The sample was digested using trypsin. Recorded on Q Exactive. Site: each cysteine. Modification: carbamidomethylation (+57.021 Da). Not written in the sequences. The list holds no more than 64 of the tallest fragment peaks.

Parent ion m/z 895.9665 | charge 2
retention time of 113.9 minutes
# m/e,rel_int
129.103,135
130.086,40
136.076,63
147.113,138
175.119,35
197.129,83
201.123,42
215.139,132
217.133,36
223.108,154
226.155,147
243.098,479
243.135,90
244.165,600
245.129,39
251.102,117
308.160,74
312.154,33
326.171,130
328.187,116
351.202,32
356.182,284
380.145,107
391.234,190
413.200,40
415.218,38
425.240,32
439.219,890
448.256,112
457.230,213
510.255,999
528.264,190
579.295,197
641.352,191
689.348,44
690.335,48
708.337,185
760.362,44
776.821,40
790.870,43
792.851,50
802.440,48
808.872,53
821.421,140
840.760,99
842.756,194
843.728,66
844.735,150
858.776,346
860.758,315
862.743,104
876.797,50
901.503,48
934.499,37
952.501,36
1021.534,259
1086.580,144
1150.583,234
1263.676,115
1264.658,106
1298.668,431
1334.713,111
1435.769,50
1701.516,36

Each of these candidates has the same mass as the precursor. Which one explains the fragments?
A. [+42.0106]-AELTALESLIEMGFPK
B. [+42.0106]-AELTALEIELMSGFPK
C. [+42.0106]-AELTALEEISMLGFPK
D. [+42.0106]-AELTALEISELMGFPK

[+42.0106]-AELTALESLIEMGFPK, candidate A. b and y ions that find a matching peak: 18 for A, 14 for B, 14 for C and 16 for D.

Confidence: confident
Peak labels: 147.113 [y1], 244.165 [y2], 391.234 [y3], 448.256 [y4], 579.295 [y5], 708.337 [y6], 821.421 [y7], 934.499 [y8], 1021.534 [y9], 1150.583 [y10], 1263.676 [y11], 1334.713 [y12], 1435.769 [y13], 243.098 [b2], 356.182 [b3], 457.230 [b4], 528.264 [b5], 641.352 [b6], 129.103 [y1-H2O], 130.086 [y1-NH3], 226.155 [y2-H2O], 690.335 [y6-H2O], 439.219 [b4-H2O], 510.255 [b5-H2O], 952.501 [b9-H2O], 328.187 [a3], 197.129 [internal LT-H2O], 201.123 [internal SL], 215.139 [internal LT], 217.133 [internal FP-CO], 243.135 [internal EL], 245.129 [internal FP], 415.218 [internal ELTA]